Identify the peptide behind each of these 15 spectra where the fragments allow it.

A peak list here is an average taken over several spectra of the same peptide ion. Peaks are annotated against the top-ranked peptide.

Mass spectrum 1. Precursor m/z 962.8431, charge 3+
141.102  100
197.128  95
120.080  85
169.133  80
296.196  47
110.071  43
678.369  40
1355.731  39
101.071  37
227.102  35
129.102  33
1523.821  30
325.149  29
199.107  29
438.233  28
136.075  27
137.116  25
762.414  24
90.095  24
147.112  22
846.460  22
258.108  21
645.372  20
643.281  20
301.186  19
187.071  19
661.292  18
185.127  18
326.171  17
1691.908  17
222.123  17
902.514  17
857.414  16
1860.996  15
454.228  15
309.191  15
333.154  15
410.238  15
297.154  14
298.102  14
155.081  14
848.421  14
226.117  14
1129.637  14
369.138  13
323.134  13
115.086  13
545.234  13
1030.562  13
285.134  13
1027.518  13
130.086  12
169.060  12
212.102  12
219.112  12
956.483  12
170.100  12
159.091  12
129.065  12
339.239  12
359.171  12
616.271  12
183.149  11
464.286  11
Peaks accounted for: 101.071 (immonium Q), 110.071 (immonium H), 120.080 (immonium F), 129.102 (y(1)-H2O), 130.086 (y(1)-NH3), 147.112 (y(1)), 258.108 (internal GEA), 296.196 (internal PVV), 326.171 (internal PEV), 333.154 (b(3)), 454.228 (internal PEVQ), 464.286 (internal PVVAP), 643.281 (b(7)-H2O), 645.372 (y(5)), 661.292 (b(7)), 678.369 (y(11)(2+)), 762.414 (y(13)(2+)), 846.460 (y(15)(2+)), 857.414 (b(9)), 902.514 (y(7)), 956.483 (b(10)), 1027.518 (b(11)), 1030.562 (y(8)), 1129.637 (y(9)), 1355.731 (y(11)), 1523.821 (y(13)), 1691.908 (y(15))
Proposed peptide: FGQGEAAPVVAPAPAPAPEVQTK[Formyl]HFTLK, likely, 70% / FGQGEAAPVVAPAPAPAPEVQT[Formyl]KHFTLK, long shot, 20%

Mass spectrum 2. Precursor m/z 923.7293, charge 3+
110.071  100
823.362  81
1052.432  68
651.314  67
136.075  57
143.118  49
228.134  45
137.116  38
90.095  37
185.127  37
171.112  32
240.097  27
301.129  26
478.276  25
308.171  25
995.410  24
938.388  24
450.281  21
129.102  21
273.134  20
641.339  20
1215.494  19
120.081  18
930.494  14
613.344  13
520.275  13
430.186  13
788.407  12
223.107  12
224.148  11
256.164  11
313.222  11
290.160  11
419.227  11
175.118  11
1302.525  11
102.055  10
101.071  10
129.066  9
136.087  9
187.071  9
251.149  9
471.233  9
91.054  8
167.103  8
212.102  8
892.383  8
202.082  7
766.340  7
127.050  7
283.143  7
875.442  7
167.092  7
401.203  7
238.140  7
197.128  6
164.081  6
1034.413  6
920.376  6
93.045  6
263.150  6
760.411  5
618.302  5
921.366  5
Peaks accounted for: 102.055 (immonium E), 110.071 (immonium H), 120.081 (immonium F), 136.075 (immonium Y), 143.118 (a(2)), 171.112 (b(2)), 175.118 (y(1)), 228.134 (b(3)), 308.171 (internal GLH), 450.281 (a(5)), 471.233 (internal GLHY), 478.276 (b(5)), 613.344 (a(6)), 641.339 (b(6)), 760.411 (a(7)), 788.407 (b(7)), 875.442 (b(8))
Proposed peptide: AVGLHYFSK[Deamidated]GN[Deamidated]GEDSYGGN[Deamidated]GDMTYAR, toss-up, 60% / AVGLHYFSK[Deamidated]GNGEDSYGGN[Deamidated]GDMTYAR[Deamidated], long shot, 20% / AVGLHYFSK[Deamidated]GN[Deamidated]GEDSYGGNGDMTYAR[Deamidated], long shot, 10%

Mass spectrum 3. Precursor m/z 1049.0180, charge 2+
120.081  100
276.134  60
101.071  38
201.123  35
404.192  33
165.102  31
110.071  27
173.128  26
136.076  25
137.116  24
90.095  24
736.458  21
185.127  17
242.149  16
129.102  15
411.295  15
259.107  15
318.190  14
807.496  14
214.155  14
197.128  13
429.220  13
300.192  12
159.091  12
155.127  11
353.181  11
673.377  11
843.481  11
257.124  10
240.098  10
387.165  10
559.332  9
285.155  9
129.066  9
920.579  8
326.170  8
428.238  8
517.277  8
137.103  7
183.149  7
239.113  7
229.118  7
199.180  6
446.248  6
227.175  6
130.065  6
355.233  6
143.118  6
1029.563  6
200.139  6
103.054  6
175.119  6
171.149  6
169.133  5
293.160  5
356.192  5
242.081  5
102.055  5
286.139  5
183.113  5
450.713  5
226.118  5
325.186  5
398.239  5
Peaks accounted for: 101.071 (immonium Q), 120.081 (immonium F), 136.076 (immonium Y), 159.091 (immonium W), 259.107 (b(2)-NH3), 276.134 (b(2)), 286.139 (internal LGD), 355.233 (internal QLL), 387.165 (b(3)-NH3), 404.192 (b(3)), 517.277 (b(4))
Proposed peptide: FQQLLGDGSQWGLN[Deamidated]LQYK[Deamidated], long shot, 25% / FQQLLGDGSQWGLNLQ[Deamidated]YK[Deamidated], long shot, 20% / FQQLLGDGSQ[Deamidated]WGLNLQYK[Deamidated], long shot, 15%

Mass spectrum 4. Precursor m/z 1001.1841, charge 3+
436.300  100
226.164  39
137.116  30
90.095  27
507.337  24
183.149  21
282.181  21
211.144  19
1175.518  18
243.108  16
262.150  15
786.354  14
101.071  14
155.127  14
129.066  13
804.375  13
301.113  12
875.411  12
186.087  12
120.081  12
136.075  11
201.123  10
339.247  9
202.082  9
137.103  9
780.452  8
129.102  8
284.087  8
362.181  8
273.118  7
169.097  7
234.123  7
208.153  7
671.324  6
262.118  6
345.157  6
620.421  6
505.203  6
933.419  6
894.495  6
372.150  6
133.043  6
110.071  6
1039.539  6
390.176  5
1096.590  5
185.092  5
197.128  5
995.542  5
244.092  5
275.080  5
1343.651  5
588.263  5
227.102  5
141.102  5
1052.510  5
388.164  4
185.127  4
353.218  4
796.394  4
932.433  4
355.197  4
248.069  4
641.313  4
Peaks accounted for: 101.071 (a(2)), 120.081 (immonium F), 129.066 (b(2)), 136.075 (immonium Y), 262.150 (y(2)), 796.394 (y(6)), 1039.539 (b(10)), 1052.510 (y(8))
Proposed peptide: AGTPEKLDLNPIGTGPFQLQQYQKDSR, toss-up, 60%

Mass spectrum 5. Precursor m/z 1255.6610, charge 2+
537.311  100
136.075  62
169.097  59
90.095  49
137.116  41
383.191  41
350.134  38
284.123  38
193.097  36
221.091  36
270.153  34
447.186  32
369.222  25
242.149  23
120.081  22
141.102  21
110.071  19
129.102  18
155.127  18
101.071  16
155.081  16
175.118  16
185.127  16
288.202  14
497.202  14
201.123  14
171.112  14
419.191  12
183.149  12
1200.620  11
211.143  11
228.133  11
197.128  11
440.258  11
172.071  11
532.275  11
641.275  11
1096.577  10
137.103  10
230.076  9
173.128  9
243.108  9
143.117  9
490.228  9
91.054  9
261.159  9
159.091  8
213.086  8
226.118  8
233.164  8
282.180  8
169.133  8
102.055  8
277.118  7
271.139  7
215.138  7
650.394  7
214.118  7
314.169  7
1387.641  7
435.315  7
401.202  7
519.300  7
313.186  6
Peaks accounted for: 102.055 (immonium E), 120.081 (immonium F), 136.075 (immonium Y), 137.116 (y(1)-H2O), 155.127 (y(1)), 193.097 (a(2)), 214.118 (internal GGV), 221.091 (b(2)), 270.153 (y(2)), 282.180 (internal IPA), 284.123 (internal PGE), 350.134 (b(3)), 369.222 (y(3)), 383.191 (internal PAVD), 440.258 (y(4)), 447.186 (internal PGEY), 490.228 (internal FIND), 497.202 (b(4)), 519.300 (y(5)-H2O), 537.311 (y(5)), 650.394 (y(6)), 1096.577 (y(10))
Proposed peptide: GYEFINDIK[Label:13C(6)15N(2)]GGVIPGEYIPAVDK[Label:13C(6)15N(2)], very likely, 90%
Order not fixed by the main ion series: G1-Y2, I5-I13, P14-Y17

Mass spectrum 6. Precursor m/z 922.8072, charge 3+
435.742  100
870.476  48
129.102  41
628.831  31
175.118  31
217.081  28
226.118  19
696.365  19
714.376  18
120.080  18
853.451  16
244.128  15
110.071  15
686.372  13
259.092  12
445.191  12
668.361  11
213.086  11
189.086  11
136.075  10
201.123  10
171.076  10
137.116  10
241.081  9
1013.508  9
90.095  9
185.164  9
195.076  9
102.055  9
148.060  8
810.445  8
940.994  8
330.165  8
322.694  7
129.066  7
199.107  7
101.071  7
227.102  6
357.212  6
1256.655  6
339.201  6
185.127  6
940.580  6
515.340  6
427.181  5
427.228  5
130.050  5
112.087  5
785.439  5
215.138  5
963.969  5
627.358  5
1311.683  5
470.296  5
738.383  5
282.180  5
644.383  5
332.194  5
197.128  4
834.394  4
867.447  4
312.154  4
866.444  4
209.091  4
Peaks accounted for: 102.055 (immonium E), 112.087 (immonium R-NH3), 175.118 (y(1)), 185.127 (internal AI), 189.086 (a(2)), 197.128 (internal TI-H2O), 199.107 (internal PE-CO), 209.091 (internal PE-H2O), 213.086 (internal DP), 215.138 (internal TI), 217.081 (b(2)), 227.102 (internal PE), 241.081 (internal EE-H2O), 259.092 (internal EE), 312.154 (b(3)-H2O), 322.694 (y(5)(2+)), 330.165 (b(3)), 427.181 (b(4)-H2O), 427.228 (y(7)-NH3(2+)), 435.742 (y(7)(2+)), 445.191 (b(4)), 515.340 (y(4)), 627.358 (y(5)-NH3), 628.831 (y(11)(2+)), 644.383 (y(5)), 696.365 (internal PEEAIR), 853.451 (y(7)-NH3), 870.476 (y(7)), 1256.655 (y(11))
Proposed peptide: TDLDK[Label:13C(6)15N(2)]LVIEMETNGTIDPEEAIRR, very likely, 90%
Order not fixed by the main ion series: T1-D2, K5-N13, G14-D17, P18-E19, A21-R23

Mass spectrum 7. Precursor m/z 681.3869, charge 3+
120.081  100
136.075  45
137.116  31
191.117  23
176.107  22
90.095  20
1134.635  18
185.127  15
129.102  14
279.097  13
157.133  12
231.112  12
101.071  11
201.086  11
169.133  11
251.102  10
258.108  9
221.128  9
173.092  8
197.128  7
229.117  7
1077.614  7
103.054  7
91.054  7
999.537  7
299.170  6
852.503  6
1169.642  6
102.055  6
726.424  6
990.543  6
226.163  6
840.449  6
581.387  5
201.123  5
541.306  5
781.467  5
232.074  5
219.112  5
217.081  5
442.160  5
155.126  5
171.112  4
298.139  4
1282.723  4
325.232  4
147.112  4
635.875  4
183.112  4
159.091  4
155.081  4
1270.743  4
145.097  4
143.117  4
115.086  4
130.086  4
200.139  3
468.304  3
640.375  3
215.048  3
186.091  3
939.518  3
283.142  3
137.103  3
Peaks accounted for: 101.071 (immonium Q), 102.055 (immonium E), 137.116 (y(1)-H2O), 155.126 (y(1)), 157.133 (a(2)), 185.127 (b(2)), 226.163 (y(2)), 299.170 (b(3)), 325.232 (y(3)), 541.306 (y(5)), 640.375 (y(6)), 840.449 (y(8)), 939.518 (y(9)), 990.543 (b(9))
Proposed peptide: ALNLQDK[Label:13C(6)15N(2)]QAIVAEVSEVAK[Label:13C(6)15N(2)], very likely, 90%
Order not fixed by the main ion series: A1-L2, L4-A9, A12-E13, S15-E16

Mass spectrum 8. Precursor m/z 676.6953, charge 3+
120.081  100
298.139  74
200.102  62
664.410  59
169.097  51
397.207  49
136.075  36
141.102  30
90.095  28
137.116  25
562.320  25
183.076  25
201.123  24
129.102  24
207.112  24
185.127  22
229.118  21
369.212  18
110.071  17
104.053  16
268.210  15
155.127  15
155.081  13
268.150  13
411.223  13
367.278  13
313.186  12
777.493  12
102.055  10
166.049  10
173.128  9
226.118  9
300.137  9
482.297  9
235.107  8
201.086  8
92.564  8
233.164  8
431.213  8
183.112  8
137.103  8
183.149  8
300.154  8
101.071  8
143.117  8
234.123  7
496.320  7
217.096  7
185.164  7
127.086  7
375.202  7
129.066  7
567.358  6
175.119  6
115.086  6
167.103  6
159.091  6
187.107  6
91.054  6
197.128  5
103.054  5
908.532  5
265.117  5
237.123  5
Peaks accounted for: 101.071 (immonium Q), 102.055 (immonium E), 104.053 (immonium M), 120.081 (immonium F), 137.116 (y(1)-H2O), 155.127 (y(1)), 183.076 (b(2)-NH3), 200.102 (b(2)), 226.118 (internal GPA), 268.210 (y(2)), 298.139 (internal PAE), 300.137 (internal PAM), 300.154 (internal AEV), 313.186 (b(3)), 367.278 (y(3)), 375.202 (internal IFN), 397.207 (internal PAEV), 411.223 (internal LPAE), 496.320 (y(4)), 567.358 (y(5)), 664.410 (y(6)), 777.493 (y(7)), 908.532 (y(8))
Proposed peptide: AQIFNFSSGPAMLPAEVLK[Label:13C(6)15N(2)], near certain, 99%
Order not fixed by the main ion series: A1-Q2, F4-A11

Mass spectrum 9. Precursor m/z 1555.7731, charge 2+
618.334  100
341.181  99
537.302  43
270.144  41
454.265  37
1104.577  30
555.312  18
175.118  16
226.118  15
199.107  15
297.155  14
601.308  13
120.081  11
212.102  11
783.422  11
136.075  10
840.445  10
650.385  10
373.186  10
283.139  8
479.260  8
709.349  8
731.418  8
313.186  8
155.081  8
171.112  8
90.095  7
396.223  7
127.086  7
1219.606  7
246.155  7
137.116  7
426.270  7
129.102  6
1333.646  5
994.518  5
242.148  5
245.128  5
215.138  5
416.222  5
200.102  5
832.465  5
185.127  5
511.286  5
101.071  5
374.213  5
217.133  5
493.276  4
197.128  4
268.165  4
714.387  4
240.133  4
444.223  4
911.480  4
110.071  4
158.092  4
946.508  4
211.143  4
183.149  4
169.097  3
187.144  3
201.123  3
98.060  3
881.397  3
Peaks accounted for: 101.071 (immonium Q), 120.081 (immonium F), 158.092 (y(1)-NH3), 175.118 (y(1)), 200.102 (internal GAA), 212.102 (b(2)-H2O), 246.155 (y(2)), 283.139 (b(3)-H2O), 313.186 (internal GAAL), 373.186 (internal PFQ), 374.213 (y(3)), 444.223 (internal PFQA), 601.308 (y(5)-NH3), 618.334 (y(5)), 714.387 (y(6)-NH3), 731.418 (y(6)), 832.465 (y(7)), 946.508 (y(8)), 1104.577 (y(10))
Proposed peptide: [Propionamide]-TGAALALDGATFSSETTLNNGTNTIPFQAR, very likely, 90%
Order not fixed by the main ion series: T1-N20, G21-T22, P26-F27

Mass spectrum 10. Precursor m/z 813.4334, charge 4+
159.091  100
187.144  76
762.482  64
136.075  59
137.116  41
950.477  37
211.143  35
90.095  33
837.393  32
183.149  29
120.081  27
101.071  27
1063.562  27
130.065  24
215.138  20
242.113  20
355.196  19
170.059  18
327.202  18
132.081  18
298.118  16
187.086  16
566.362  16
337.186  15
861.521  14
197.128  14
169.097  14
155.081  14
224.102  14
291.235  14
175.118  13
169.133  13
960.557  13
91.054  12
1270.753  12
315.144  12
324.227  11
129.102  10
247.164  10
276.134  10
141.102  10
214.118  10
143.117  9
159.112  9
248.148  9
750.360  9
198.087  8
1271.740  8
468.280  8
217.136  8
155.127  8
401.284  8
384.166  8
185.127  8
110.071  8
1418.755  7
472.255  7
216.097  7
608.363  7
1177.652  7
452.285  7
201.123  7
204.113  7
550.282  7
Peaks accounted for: 101.071 (immonium Q), 120.081 (immonium F), 136.075 (immonium Y), 137.116 (y(1)-H2O), 155.127 (y(1)), 159.091 (immonium W), 187.144 (a(2)), 197.128 (b(2)-H2O), 215.138 (b(2)), 291.235 (y(2)), 324.227 (internal PLL), 401.284 (y(3)-H2O), 452.285 (internal PLLQ), 472.255 (internal PVFQ), 566.362 (y(4)), 608.363 (internal PVFQK[Label:13C(6)15N(2)]), 762.482 (y(6))
Proposed peptide: TLSDWDGVWQSVYPLLQSGKLDPVFQK[Label:13C(6)15N(2)]K[Label:13C(6)15N(2)], toss-up, 60%

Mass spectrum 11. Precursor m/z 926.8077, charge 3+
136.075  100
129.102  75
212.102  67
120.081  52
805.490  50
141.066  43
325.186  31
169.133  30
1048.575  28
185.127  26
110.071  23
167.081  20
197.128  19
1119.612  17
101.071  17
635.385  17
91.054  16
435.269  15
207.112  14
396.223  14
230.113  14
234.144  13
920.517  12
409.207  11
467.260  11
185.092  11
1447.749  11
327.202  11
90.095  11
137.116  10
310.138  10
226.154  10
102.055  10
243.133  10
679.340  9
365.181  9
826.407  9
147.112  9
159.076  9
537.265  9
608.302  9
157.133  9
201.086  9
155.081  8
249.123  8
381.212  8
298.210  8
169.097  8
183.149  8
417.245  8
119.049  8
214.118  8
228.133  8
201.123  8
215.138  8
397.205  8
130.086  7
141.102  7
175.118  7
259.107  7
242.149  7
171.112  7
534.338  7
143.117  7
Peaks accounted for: 101.071 (immonium Q), 102.055 (immonium E), 110.071 (immonium H), 120.081 (immonium F), 136.075 (immonium Y), 141.066 (b(2)-H2O), 143.117 (internal GI-CO), 159.076 (b(2)), 169.133 (internal PV-CO), 171.112 (internal GI), 185.127 (y(1)), 197.128 (internal PV), 201.086 (internal AE), 201.123 (internal TV), 212.102 (b(3)-H2O), 215.138 (internal IT), 228.133 (internal VQ), 230.113 (b(3)), 298.210 (y(2)), 310.138 (internal PDP), 325.186 (internal PVQ), 396.223 (internal PVQA), 409.207 (internal PDPV), 435.269 (y(3)), 467.260 (internal PVQAA), 534.338 (y(4)), 537.265 (internal PDPVQ), 608.302 (internal PDPVQA), 635.385 (y(5)), 805.490 (y(7)), 920.517 (y(8)), 1048.575 (y(10)), 1119.612 (y(11)), 1447.749 (y(14))
Proposed peptide: GTAYPDPVQAAFIAEQAGADGITVHLR[Label:13C(6)15N(4)], very likely, 90%
Order not fixed by the main ion series: G1-T2, Y4-I13, A14-Q16, G18-A19, G21-I22

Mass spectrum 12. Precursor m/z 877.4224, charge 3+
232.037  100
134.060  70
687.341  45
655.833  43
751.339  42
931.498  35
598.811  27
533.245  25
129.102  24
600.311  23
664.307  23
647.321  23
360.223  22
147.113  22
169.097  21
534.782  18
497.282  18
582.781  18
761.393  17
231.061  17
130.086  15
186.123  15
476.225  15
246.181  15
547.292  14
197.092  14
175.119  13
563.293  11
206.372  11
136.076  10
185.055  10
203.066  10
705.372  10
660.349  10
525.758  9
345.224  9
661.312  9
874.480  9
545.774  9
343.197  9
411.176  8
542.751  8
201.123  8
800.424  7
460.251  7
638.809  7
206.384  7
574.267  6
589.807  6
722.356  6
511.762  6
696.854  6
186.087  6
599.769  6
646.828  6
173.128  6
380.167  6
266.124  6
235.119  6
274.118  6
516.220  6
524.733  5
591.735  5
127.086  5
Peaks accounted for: 129.102 (y(1)-H2O), 130.086 (y(1)-NH3), 136.076 (immonium Y), 147.113 (y(1)), 246.181 (y(2)), 266.124 (internal AGH), 343.197 (y(3)-NH3), 360.223 (y(3)), 380.167 (internal NAGH), 497.282 (y(4)), 516.220 (internal TYHN), 534.782 (y(9)(2+)), 563.293 (y(10)(2+)), 589.807 (y(11)-H2O(2+)), 598.811 (y(11)(2+)), 646.828 (y(12)-H2O(2+)), 647.321 (y(12)-NH3(2+)), 655.833 (y(12)(2+)), 660.349 (y(5)), 696.854 (y(13)-NH3(2+)), 705.372 (y(13)(2+)), 761.393 (y(6)), 874.480 (y(7)), 931.498 (y(8))
Proposed peptide: AAT[Phospho]FAT[Phospho]SLGLKVNAGHGLTYHNVK, toss-up, 50% / AAT[Phospho]FATS[Phospho]LGLKVNAGHGLTYHNVK, long shot, 30% / AATFAT[Phospho]S[Phospho]LGLKVNAGHGLTYHNVK, long shot, 20%

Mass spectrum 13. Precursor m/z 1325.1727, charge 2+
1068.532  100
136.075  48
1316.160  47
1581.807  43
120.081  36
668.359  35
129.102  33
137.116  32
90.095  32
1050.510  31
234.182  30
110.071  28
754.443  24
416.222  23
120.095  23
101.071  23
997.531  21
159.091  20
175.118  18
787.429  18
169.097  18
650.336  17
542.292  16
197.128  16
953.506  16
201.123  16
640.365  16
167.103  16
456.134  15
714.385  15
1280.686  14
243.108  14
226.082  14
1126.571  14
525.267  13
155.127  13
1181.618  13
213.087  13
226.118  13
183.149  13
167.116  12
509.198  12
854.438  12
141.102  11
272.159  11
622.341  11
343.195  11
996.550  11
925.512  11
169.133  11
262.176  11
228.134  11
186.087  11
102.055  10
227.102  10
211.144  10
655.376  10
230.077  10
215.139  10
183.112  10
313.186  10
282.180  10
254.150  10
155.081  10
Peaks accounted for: 101.071 (immonium Q), 102.055 (immonium E), 159.091 (immonium W), 167.116 (y(1)-H2O), 254.150 (y(2)-H2O), 272.159 (y(2)), 313.186 (internal IAQ), 343.195 (y(3)), 525.267 (y(5)-NH3), 542.292 (y(5)), 640.365 (a(6)), 655.376 (y(6)), 668.359 (b(6)), 754.443 (y(7)), 854.438 (b(7)), 925.512 (a(8)), 953.506 (b(8)), 997.531 (y(9)), 1068.532 (b(9)), 1126.571 (y(10)), 1181.618 (b(10)), 1280.686 (b(11)), 1316.160 (prec-H2O(2+)), 1581.807 (y(14))
Proposed peptide: R[Label:13C(6)15N(4)]LASTEWVDIVNEENEVIAQASR[Label:13C(6)15N(4)], near certain, 99%
Order not fixed by the main ion series: R1-E6, N12-E13, N15-E16, A19-Q20, S22-R23

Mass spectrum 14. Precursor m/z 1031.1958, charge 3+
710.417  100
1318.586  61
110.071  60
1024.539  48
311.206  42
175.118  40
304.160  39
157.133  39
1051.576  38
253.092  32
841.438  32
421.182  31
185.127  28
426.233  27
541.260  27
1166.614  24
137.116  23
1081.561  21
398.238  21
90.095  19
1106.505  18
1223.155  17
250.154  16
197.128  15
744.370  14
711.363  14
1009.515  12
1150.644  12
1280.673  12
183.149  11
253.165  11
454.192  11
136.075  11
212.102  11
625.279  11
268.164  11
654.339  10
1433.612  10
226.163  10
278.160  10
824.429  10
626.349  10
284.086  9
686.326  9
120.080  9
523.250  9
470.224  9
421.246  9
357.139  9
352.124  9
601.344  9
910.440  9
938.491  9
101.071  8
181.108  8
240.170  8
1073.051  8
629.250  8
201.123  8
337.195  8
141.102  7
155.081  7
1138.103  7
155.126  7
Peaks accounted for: 175.118 (y(1)), 304.160 (y(2)), 398.238 (internal LGLN), 710.417 (y(12)(2+)), 841.438 (y(7)), 1024.539 (y(19)(2+)), 1051.576 (y(9)), 1073.051 (y(20)-NH3(2+)), 1081.561 (y(20)(2+)), 1138.103 (y(21)(2+)), 1150.644 (y(10)), 1166.614 (y(22)(2+)), 1280.673 (y(24)(2+))
Proposed peptide: [Carboxymethyl]-AIMASDLGLNPNSAGSDIRVPLPPLTEER, very likely, 90%
Order not fixed by the main ion series: A1-S5, D6-L7, P11-D17, I18-R19, P21-L22, P23-E27

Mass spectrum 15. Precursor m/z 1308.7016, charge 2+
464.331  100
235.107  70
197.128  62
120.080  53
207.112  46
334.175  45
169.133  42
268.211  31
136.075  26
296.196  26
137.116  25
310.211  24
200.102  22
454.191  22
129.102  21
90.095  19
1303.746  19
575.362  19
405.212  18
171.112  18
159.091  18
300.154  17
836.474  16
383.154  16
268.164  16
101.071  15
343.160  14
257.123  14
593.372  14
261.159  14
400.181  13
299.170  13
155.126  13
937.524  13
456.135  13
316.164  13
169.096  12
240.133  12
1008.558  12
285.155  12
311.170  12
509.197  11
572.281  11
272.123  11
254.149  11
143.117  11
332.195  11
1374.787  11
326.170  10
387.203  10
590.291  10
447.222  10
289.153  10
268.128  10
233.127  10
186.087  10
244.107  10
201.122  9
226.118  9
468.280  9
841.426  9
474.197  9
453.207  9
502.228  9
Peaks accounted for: 101.071 (immonium Q), 120.080 (immonium F), 159.091 (immonium W), 207.112 (a(2)), 235.107 (b(2)), 257.123 (internal AQG), 268.164 (internal APV), 272.123 (internal GVD), 285.155 (internal QGV), 296.196 (internal PVV), 299.170 (internal VAQ), 300.154 (internal DAI), 310.211 (internal PVL), 316.164 (b(3)-H2O), 326.170 (internal EPV), 334.175 (b(3)), 343.160 (internal GVDA), 387.203 (b(4)-H2O), 400.181 (internal QGVD), 405.212 (b(4)), 468.280 (internal PVVAT), 474.197 (internal TGWE), 572.281 (b(6)-H2O), 590.291 (b(6))
Proposed peptide: SFVAQGVDAIF[Deamidated]IAPVVATGWEPVLK[Deamidated], toss-up, 60%

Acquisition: Species of origin: Escherichia coli. The technique used to fragment the peptides was HCD.